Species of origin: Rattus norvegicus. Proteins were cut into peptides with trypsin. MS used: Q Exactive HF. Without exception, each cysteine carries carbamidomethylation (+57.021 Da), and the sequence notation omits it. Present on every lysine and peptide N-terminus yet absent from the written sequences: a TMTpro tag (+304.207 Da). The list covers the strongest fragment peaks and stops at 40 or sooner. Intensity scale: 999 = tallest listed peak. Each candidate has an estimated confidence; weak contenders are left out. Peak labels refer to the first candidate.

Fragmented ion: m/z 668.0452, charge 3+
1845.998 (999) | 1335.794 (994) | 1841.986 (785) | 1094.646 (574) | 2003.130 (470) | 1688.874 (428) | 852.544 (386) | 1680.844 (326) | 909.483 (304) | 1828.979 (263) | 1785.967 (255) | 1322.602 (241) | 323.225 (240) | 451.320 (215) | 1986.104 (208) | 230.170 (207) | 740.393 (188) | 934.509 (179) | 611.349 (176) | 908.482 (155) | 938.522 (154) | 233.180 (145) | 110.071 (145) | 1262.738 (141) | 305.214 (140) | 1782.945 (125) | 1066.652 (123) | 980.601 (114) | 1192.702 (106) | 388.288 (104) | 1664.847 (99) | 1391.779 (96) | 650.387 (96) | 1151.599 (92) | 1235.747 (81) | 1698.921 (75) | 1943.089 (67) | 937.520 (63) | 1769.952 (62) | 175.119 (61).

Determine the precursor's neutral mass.
2001.114 Da [(m/z − 1.00728) × 3].

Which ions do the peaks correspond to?
- 451.320: y1 +K
- 611.349: y2 +C
- 740.393: y3 +E
- 908.482: y5 +PA
- 852.544: b2 +KD
- 980.601: b3 +Q
- 1094.646: b4 +N
- 1262.738: b6 +PA
- 1391.779: b7 +E
- 1066.652: a4
- 305.214: cleaved tag

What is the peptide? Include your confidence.
KDQNPAECK (99%)

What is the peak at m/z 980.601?
mz=980.601; ion=b3; description=the first 3 residues (KDQ), charge 1+

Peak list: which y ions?
y1, y2, y3 and y5.